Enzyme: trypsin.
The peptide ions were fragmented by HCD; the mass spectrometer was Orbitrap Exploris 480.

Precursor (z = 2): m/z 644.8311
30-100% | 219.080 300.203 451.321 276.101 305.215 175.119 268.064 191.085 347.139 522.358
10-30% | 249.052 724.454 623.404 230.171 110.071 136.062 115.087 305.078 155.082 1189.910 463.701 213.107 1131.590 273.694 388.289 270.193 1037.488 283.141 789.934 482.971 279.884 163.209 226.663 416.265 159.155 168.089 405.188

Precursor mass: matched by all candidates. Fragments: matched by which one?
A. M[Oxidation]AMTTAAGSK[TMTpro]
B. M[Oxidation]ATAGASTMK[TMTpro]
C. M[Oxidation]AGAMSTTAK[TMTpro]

Option: C; peptide: M[Oxidation]AGAMSTTAK[TMTpro].

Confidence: very high
Annotated peaks:
451.321  y1
522.358  y2
623.404  y3
724.454  y4
219.080  b2
276.101  b3
347.139  b4
155.082  b2-CH4SO
283.141  b4-CH4SO
191.085  a2
305.215  whole tag